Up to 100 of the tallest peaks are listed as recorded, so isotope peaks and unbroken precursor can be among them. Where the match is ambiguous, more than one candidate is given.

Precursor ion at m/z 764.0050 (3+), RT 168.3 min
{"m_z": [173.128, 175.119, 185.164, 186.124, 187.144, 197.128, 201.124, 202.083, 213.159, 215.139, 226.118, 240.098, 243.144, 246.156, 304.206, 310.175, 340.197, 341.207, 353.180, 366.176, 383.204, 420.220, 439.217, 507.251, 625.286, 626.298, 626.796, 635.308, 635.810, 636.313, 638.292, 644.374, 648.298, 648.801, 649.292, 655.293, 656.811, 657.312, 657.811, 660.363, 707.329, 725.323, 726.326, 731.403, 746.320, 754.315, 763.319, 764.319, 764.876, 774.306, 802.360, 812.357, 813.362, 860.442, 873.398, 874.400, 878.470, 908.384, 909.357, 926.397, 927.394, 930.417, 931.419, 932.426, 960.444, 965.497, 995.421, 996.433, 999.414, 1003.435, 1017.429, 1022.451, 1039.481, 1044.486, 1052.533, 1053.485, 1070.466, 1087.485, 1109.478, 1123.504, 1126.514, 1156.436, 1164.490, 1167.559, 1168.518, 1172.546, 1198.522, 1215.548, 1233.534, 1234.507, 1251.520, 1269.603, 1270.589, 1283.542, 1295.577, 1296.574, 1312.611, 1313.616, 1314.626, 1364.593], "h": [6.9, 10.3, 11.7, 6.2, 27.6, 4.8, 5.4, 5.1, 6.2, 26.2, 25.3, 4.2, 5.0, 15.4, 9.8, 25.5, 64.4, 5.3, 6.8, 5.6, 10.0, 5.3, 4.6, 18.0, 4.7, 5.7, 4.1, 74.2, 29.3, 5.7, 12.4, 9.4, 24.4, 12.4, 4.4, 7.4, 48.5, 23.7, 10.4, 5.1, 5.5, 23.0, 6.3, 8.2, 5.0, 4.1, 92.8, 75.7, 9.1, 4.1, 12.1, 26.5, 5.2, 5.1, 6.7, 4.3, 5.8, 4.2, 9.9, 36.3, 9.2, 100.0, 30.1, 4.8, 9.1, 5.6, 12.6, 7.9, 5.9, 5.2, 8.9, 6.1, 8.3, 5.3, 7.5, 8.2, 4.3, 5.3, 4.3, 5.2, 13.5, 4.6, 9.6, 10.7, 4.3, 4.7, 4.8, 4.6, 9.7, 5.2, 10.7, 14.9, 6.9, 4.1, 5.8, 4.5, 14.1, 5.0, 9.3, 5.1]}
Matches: {"GVSGDRDENSFSLNSSMSSSAR": "99%"}
Formula: C89H144N30O39S; Error: +0.2 ppm; Cleavages seen: 13 of 21; Protein match: Microtubule-associated protein (MAP2, A0A2R8P7U8); Residues: 1719-1740; Neutral mass: 2288.993 Da; Residues whose order the peaks leave open: G1-G4, D5-D7, E8-S10
Peak annotations: 175.119 (y1); 226.118 (b3-H2O); 246.156 (y2); 420.220 (y4); 507.251 (y5); 638.292 (y6); 725.323 (y7); 726.326 (y7 M+1); 802.360 (y15++); 812.357 (y8); 813.362 (y8 M+1); 908.384 (y9-H2O); 926.397 (y9); 927.394 (y9 M+1); 995.421 (y18++); 999.414 (b10-H2O); 1017.429 (b10); 1022.451 (y10-NH3); 1039.481 (y10); 1109.478 (y11-NH3); 1126.514 (y11); 1164.490 (b11); 1234.507 (b12-NH3); 1251.520 (b12); 1364.593 (b13)

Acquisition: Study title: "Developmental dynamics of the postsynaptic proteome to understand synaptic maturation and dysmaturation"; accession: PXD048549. Species listed for the study: Callithrix jacchus and Mus musculus. Postsynaptic density purified by differential and sucrose gradient centrifugation; reduction, carboxymethylation, desalting, trypsin digestion; nano-LC C18 250 min gradient on Q Exactive HF-X, positive mode, top-10 data-dependent acquisition, label-free quantification. Sample conditions: health: normal; time: adult; extract: postsynaptic density fraction. Proteins were subjected to digestion with trypsin. The instrument in this experiment was Q Exactive HF-X; ions were fragmented by HCD.